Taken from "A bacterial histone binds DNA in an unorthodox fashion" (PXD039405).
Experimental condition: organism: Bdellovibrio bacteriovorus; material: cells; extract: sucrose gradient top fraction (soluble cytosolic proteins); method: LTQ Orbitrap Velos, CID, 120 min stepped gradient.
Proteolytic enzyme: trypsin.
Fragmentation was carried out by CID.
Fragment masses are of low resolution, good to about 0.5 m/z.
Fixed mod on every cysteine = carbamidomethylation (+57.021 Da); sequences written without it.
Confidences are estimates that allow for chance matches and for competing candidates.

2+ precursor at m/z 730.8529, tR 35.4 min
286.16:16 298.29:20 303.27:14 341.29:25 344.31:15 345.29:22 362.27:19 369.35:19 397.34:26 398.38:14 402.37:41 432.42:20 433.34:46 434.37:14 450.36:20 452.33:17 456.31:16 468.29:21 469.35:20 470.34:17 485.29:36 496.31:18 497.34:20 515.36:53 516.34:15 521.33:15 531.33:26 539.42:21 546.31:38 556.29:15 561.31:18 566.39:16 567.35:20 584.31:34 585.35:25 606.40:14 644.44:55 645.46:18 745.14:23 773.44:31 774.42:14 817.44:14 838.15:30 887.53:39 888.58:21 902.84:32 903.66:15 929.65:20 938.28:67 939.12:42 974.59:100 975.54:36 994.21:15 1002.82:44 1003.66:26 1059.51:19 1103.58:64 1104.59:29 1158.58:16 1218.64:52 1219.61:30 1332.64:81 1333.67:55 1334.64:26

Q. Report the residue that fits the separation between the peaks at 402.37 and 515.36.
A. The spacing comes out at 112.99. That corresponds to leucine or isoleucine (L/I), residue mass 113.08.

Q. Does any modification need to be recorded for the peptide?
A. The answer is no.

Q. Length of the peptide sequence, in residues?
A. 12 residues in total.

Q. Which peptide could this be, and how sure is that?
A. KNDESNEEIVQR, 0.99

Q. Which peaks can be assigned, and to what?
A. 303.27 [y2] | 402.37 [y3] | 515.36 [y4] | 644.44 [y5] | 773.44 [y6] | 887.53 [y7] | 974.59 [y8] | 1103.58 [y9] | 1218.64 [y10] | 1332.64 [y11] | 817.44 [b7] | 1059.51 [b9] | 1158.58 [b10] | 497.34 [y4-H2O] | 341.29 [b3-NH3] | 556.29 [b5-H2O] | 546.31 [a5] | 516.34 [y4 13C] | 645.46 [y5 13C] | 774.42 [y6 13C] | 888.58 [y7 13C] | 975.54 [y8 13C] | 1104.59 [y9 13C] | 1219.61 [y10 13C] | 1333.67 [y11 13C]